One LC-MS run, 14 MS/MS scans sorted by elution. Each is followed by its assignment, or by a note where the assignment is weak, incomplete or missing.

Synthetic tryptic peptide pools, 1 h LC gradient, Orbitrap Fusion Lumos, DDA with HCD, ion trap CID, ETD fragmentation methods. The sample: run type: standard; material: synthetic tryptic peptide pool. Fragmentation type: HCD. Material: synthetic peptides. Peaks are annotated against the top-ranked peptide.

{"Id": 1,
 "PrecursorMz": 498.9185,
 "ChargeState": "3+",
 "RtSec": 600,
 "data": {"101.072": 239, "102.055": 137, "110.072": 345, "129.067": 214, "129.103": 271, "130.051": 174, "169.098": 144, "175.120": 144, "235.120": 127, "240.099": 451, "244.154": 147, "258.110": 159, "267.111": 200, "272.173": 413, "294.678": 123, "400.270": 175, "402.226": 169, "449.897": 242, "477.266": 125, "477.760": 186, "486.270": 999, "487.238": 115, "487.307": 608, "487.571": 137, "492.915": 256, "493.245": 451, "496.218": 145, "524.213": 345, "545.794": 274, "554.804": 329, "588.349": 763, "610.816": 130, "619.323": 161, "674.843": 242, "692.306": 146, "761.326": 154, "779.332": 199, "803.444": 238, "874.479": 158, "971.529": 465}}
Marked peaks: 486.270 is y9++, 588.349 is y5, 487.307 is y4, 971.529 is y9, 240.099 is b2-H2O, 493.245 is p-NH3+++, 272.173 is y2, 524.213 is b4, 110.072 is immonium H, 554.804 is y10++, 545.794 is y10-H2O++, 492.915 is p-H2O+++, 674.843 is y12-NH3++, 101.072 is immonium Q, 803.444 is y7, 267.111 is int EH, 779.332 is b7, 477.760 is y9-NH3++, 400.270 is y3, 130.051 is b1, 402.226 is y7++, 619.323 is y11++, 258.110 is b2, 874.479 is y8, 761.326 is b7-H2O, 244.154 is y4++, 692.306 is b6, 496.218 is b9-NH3++, 175.120 is y1, 169.098 is int PA, 102.055 is a1, 235.120 is int HP, 477.266 is y9-H2O++, 294.678 is y5++
Best candidate: [Acetyl]-SQEHPASQTSKPR, 90%
Modifications: acetylation on the N-terminus | Monoisotopic mass: 1493.7223 Da | Share of listed intensity explained: 89% | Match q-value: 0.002 | Observed mass: 1493.734 Da | Order not fixed by the main ion series: none

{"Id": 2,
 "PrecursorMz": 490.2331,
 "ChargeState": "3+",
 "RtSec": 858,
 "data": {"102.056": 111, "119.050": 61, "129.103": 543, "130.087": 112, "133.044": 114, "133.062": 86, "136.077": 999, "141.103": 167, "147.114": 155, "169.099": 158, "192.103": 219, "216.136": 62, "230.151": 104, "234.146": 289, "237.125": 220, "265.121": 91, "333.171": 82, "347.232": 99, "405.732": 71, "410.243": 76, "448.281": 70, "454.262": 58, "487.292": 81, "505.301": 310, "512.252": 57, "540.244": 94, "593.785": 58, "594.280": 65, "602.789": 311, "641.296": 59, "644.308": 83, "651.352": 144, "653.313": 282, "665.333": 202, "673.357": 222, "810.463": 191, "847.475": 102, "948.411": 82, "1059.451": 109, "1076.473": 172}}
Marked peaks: 136.077 is immonium Y, 129.103 is y1-H2O, 602.789 is y11++, 505.301 is y5, 234.146 is y2, 653.313 is y12++, 237.125 is a2, 665.333 is y6, 1076.473 is y10, 147.114 is y1, 133.044 is immonium C(cam), 130.087 is y1-NH3, 102.056 is immonium E, 1059.451 is y10-NH3, 230.151 is int TK, 347.232 is y3, 265.121 is b2, 644.308 is y12-H2O++, 333.171 is y6++, 948.411 is y9, 487.292 is y5-H2O, 448.281 is y4, 594.280 is y11-NH3++, 216.136 is y2-H2O, 593.785 is y11-H2O++
Best candidate: YTKQD[Dehydrated]GEC[Carbamidomethyl]GTLSK, 60%; YTKQDGE[Dehydrated]C[Carbamidomethyl]GTLSK, 30%
Same sequence; the site is what is uncertain.
Observed mass: 1467.677 Da

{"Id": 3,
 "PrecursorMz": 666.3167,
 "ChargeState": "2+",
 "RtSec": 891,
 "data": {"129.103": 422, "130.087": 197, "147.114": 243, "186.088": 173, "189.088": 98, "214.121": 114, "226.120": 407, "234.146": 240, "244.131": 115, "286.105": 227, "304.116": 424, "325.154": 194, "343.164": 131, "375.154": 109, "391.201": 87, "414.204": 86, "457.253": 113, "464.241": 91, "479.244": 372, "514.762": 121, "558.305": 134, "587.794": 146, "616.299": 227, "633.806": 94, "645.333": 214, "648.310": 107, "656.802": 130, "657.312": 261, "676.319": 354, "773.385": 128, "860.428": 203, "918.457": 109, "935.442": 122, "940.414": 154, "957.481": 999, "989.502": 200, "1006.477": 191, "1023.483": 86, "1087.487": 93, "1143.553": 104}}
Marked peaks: 957.481 is y9, 304.116 is b3, 129.103 is y1-H2O, 479.244 is y9++, 657.312 is p-H2O++, 147.114 is y1, 286.105 is b3-H2O, 645.333 is y6, 860.428 is y8, 130.087 is y1-NH3, 558.305 is y5, 514.762 is y10++, 457.253 is y4, 375.154 is b4, 1143.553 is y11, 189.088 is b2
Best candidate: STDAPSQSTGD[Dehydrated]RK, 80%; STDAPSQST[Dehydrated]GDRK, 5%
Same sequence; the site is what is uncertain.
Observed mass: 1330.619 Da

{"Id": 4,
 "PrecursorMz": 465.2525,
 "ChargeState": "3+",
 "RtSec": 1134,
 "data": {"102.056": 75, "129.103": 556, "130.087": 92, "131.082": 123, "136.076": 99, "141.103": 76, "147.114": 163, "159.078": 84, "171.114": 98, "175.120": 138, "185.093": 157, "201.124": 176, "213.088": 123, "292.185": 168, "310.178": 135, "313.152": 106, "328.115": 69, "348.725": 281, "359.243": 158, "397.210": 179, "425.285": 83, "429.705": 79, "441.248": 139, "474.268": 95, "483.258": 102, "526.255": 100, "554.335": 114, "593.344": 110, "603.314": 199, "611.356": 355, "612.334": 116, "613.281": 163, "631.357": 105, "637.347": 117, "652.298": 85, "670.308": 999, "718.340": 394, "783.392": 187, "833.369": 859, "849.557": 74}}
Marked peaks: 670.308 is y6, 129.103 is y1-H2O, 611.356 is b6, 603.314 is y12-H2O++, 783.392 is y7, 397.210 is y3, 147.114 is y1, 613.281 is y5, 185.093 is int PS, 310.178 is y2, 593.344 is b6-H2O, 313.152 is int PSGA, 483.258 is int PSGALG, 526.255 is y4, 136.076 is immonium Y, 171.114 is b1, 130.087 is y1-NH3, 652.298 is y6-H2O, 141.103 is b2-H2O++, 102.056 is immonium E
Best candidate: [Acetyl]-KKPSGALGSESYK, 90%
Modifications: acetylation on the N-terminus | Monoisotopic mass: 1392.7249 Da | Share of listed intensity explained: 54% | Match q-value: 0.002 | Observed mass: 1392.736 Da | Order not fixed by the main ion series: K2-A6

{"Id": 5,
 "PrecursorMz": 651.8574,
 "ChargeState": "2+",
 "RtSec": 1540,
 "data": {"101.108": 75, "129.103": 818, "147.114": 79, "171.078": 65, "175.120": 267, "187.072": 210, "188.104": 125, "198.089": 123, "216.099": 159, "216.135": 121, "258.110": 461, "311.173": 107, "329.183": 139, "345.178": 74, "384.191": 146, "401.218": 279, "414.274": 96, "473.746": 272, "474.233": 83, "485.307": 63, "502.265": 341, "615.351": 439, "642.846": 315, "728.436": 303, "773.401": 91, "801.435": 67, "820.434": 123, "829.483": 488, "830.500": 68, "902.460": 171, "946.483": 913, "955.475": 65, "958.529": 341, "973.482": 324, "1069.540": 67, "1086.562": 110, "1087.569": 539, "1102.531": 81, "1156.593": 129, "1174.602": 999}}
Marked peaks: 1174.602 is y10, 1087.569 is y9, 829.483 is y7, 615.351 is y5, 958.529 is y8, 502.265 is y4, 642.846 is p-H2O++, 728.436 is y6, 401.218 is y3, 175.120 is y1, 384.191 is y3-NH3, 1156.593 is y10-H2O, 216.135 is b2, 101.108 is a1, 345.178 is b3, 830.500 is y7 13C, 801.435 is b7
Best candidate: KSEETLLTPER, 90%
Modifications: none | Monoisotopic mass: 1301.6827 Da | Share of listed intensity explained: 51% | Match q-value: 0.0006 | Observed mass: 1301.700 Da | Order not fixed by the main ion series: P9-E10

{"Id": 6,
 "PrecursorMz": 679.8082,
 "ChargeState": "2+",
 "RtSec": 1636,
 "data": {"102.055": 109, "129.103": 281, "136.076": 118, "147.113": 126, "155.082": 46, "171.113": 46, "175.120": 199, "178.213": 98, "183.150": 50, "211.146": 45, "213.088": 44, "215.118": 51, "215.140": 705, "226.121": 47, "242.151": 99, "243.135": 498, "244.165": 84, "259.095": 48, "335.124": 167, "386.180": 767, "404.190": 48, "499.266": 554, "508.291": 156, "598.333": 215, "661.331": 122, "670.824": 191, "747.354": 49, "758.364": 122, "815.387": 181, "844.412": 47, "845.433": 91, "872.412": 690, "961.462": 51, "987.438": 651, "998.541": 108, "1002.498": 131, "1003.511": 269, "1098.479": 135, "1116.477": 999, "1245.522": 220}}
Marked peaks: 1116.477 is y11, 386.180 is y4, 215.140 is a2, 872.412 is y9, 987.438 is y10, 499.266 is y5, 243.135 is b2, 1245.522 is y12, 598.333 is y6, 175.120 is y1, 815.387 is y8, 758.364 is y7, 102.055 is immonium E, 259.095 is int EE, 171.113 is int IG
Best candidate: LEEDGGC[Carbamidomethyl]VIGGD[Dehydrated]R, 85%
Modifications: carbamidomethylation on C7 and dehydration on D12 | Monoisotopic mass: 1357.5932 Da | Share of listed intensity explained: 69% | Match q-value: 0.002 | Observed mass: 1357.602 Da | Order not fixed by the main ion series: G10-D12

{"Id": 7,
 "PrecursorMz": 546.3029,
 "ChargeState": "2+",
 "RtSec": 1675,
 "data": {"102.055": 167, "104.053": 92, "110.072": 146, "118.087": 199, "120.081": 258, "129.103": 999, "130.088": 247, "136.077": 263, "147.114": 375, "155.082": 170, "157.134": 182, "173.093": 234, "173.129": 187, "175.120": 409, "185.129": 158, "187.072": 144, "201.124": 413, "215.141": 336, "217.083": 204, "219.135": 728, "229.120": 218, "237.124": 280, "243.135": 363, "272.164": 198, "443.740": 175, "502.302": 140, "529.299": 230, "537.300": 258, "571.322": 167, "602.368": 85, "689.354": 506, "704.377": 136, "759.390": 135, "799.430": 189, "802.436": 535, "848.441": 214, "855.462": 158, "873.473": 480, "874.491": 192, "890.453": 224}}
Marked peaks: 219.135 is y2, 802.436 is b8, 689.354 is b7, 873.473 is b9, 201.124 is y2-H2O, 537.300 is p-H2O++, 118.087 is y1, 272.164 is y3-H2O, 874.491 is b9 13C, 102.055 is immonium E, 855.462 is b9-H2O
Best candidate: KTVSSGELATV, 90%
Modifications: none | Monoisotopic mass: 1090.5870 Da | Share of listed intensity explained: 36% | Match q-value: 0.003 | Observed mass: 1090.591 Da | Order not fixed by the main ion series: K1-E7

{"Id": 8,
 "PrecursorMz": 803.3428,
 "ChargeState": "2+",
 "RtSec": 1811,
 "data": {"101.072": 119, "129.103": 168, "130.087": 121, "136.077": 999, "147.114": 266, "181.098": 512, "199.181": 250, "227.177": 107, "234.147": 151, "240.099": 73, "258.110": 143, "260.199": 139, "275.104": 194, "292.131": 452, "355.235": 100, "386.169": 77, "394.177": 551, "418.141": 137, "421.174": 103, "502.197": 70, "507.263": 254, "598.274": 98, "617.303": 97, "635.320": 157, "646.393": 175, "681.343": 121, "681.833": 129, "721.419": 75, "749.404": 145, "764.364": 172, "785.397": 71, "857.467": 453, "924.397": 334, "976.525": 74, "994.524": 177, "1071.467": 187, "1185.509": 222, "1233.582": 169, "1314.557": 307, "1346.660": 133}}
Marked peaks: 136.077 is immonium Y, 394.177 is y3, 292.131 is b2, 924.397 is y7, 1314.557 is y10, 147.114 is y1, 507.263 is y4, 1185.509 is y9, 275.104 is b2-NH3, 1071.467 is y8, 764.364 is y6, 129.103 is y1-H2O, 635.320 is y5, 234.147 is y2, 258.110 is int QE, 418.141 is int C[Carbamidomethyl]EQ, 130.087 is y1-NH3, 101.072 is immonium Q, 421.174 is b3, 240.099 is int QE-H2O
Best candidate: YQENFC[Carbamidomethyl]EQIC[Carbamidomethyl]SK, 99%
Modifications: carbamidomethylation on C6 and carbamidomethylation on C10 | Monoisotopic mass: 1604.6599 Da | Share of listed intensity explained: 62% | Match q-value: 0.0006 | Observed mass: 1604.671 Da | Order not fixed by the main ion series: Y1-Q2

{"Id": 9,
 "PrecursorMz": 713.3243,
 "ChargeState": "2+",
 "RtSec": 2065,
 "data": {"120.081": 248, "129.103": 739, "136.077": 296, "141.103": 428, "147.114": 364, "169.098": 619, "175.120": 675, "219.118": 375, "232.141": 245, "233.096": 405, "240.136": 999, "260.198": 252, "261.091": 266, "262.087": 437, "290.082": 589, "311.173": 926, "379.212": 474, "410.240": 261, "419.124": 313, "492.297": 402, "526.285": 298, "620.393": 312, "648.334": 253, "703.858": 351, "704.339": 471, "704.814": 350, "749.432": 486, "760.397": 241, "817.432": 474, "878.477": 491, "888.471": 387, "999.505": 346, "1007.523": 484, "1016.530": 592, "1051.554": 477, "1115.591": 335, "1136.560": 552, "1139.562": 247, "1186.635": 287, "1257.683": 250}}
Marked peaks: 175.120 is y1, 290.082 is b2, 1136.560 is y9, 878.477 is y7, 749.432 is y6, 1007.523 is y8, 379.212 is y3, 262.087 is a2, 492.297 is y4, 704.814 is p-NH3++, 419.124 is b3, 620.393 is y5, 120.081 is immonium F, 232.141 is y2
Best candidate: C[Carbamidomethyl]EEEEEKIFGR, 99%
Modifications: carbamidomethylation on C1 | Monoisotopic mass: 1424.6242 Da | Share of listed intensity explained: 36% | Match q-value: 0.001 | Observed mass: 1424.634 Da | Order not fixed by the main ion series: C1-E2

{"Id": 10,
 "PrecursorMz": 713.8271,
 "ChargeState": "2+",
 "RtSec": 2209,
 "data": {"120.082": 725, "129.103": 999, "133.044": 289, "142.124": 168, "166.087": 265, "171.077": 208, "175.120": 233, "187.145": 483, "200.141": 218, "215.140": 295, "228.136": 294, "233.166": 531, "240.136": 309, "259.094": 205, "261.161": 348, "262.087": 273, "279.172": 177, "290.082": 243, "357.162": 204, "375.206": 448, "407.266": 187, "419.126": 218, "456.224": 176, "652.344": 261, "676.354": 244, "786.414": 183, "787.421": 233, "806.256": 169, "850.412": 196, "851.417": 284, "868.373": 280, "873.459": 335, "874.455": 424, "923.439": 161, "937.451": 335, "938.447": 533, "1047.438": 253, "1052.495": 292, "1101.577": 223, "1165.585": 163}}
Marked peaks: 120.082 is immonium F, 187.145 is a2, 261.161 is y2-H2O, 215.140 is b2, 133.044 is immonium C(cam), 166.087 is y1, 419.126 is int C[Carbamidomethyl]EE, 357.162 is b3-H2O, 407.266 is y3, 279.172 is y2, 923.439 is y7
Best candidate: LTC[Carbamidomethyl]EEEEEKIF, 95%
Modifications: carbamidomethylation on C3 | Monoisotopic mass: 1425.6334 Da | Share of listed intensity explained: 28% | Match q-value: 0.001 | Observed mass: 1425.640 Da | Order not fixed by the main ion series: L1-T2, C3-E4

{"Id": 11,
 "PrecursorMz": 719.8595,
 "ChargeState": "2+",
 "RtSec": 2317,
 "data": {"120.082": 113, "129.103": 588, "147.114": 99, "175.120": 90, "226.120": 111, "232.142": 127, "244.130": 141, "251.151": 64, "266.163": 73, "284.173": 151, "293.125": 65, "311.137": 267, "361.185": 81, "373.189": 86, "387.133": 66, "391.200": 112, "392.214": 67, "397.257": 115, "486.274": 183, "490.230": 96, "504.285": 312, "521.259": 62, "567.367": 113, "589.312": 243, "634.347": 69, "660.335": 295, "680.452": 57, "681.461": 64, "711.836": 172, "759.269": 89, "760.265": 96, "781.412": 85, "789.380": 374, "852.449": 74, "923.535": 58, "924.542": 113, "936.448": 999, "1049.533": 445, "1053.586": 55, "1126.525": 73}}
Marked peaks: 129.103 is y1-H2O, 284.173 is y2, 397.257 is y3, 567.367 is y5, 147.114 is y1, 759.269 is b7, 266.163 is y2-H2O, 387.133 is b4-H2O, 923.535 is y8, 680.452 is y6
Best candidate: EGSME[Dehydrated]NEIAVLHK, 20%; EGS[Dehydrated]MENEIAVLHK, 10%; E[Dehydrated]GSMENEIAVLHK, 10%
Same sequence; the site is what is uncertain.
Observed mass: 1437.704 Da

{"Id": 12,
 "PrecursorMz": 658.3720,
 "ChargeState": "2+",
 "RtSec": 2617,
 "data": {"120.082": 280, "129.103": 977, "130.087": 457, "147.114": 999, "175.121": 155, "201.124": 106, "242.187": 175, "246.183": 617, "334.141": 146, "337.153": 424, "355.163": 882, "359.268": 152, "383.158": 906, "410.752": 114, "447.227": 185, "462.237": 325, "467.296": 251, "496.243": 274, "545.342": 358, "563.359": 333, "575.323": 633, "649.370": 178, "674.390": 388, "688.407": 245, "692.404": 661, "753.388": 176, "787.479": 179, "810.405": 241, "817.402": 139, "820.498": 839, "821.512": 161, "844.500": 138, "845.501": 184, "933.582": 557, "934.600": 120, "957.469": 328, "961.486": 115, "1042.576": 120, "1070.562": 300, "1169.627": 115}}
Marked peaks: 147.114 is y1, 129.103 is y1-H2O, 383.158 is b4, 355.163 is a4, 820.498 is y7, 692.404 is y6, 246.183 is y2, 933.582 is y8, 130.087 is y1-NH3, 674.390 is y6-H2O, 545.342 is y10++, 563.359 is y5, 957.469 is b9, 462.237 is int KEGF, 1070.562 is b10, 120.082 is immonium F, 496.243 is b5, 467.296 is y8++, 810.405 is b8, 447.227 is int EGFL, 649.370 is p-H2O++, 753.388 is b7, 242.187 is int LK, 821.512 is y7 13C, 359.268 is y3, 334.141 is int EGF, 934.600 is y8 13C, 1042.576 is a10, 1169.627 is b11, 410.752 is y7++
Best candidate: ED[Dehydrated]GVLKEGFLVK, 60%; E[Dehydrated]DGVLKEGFLVK, 30%
Same sequence; the site is what is uncertain.
Observed mass: 1314.729 Da

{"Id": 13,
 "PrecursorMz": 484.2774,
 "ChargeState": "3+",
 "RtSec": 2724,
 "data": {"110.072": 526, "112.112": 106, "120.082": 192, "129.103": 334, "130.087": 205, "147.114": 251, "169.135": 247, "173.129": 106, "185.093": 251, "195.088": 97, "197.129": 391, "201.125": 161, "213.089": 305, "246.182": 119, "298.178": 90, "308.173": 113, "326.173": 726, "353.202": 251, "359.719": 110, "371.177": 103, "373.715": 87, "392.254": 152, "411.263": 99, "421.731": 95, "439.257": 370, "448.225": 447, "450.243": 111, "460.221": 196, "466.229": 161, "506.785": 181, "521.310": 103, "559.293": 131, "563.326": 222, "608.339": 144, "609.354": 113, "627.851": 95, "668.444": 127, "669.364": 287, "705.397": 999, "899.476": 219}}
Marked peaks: 705.397 is y6, 326.173 is b3, 110.072 is immonium H, 197.129 is b2, 439.257 is b4, 129.103 is y1-H2O, 185.093 is int PS, 353.202 is y6++, 147.114 is y1, 169.135 is a2, 563.326 is y10++, 899.476 is y8, 130.087 is y1-NH3, 460.221 is int PSFQ, 120.082 is immonium F, 506.785 is y9++, 608.339 is y5, 559.293 is int PSFQV, 246.182 is y2, 308.173 is int LGH, 450.243 is y8++, 112.112 is a1, 521.310 is y4, 411.263 is a4, 195.088 is int GH, 421.731 is y7++, 627.851 is y11++, 298.178 is a3, 373.715 is b7++
Best candidate: [Delta:H(2)C(2)]-LGELLGHPSFQVK, 85%
Modifications: an acetaldehyde adduct on the N-terminus | Monoisotopic mass: 1449.7980 Da | Share of listed intensity explained: 77% | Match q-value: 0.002 | Observed mass: 1449.810 Da | Order not fixed by the main ion series: L1-G2, F10-Q11

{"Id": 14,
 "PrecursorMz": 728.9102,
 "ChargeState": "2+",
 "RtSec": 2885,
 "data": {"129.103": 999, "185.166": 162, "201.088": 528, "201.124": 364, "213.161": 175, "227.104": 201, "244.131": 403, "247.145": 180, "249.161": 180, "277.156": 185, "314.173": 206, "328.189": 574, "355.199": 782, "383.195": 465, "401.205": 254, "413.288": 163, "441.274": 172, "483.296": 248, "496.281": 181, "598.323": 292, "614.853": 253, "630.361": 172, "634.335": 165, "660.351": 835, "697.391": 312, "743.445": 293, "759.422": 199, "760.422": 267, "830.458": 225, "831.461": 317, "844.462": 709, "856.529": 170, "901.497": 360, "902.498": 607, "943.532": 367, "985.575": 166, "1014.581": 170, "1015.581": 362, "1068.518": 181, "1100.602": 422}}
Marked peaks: 129.103 is y1-H2O, 355.199 is y3, 844.462 is y7, 201.088 is b2, 383.195 is b4-H2O, 943.532 is y8, 697.391 is y6, 598.323 is y5, 760.422 is b7, 401.205 is b4, 483.296 is y4, 314.173 is b3, 496.281 is b5-H2O
Best candidate: AELSLVFVDKPE[Dehydrated]K, 75%
Observed mass: 1455.806 Da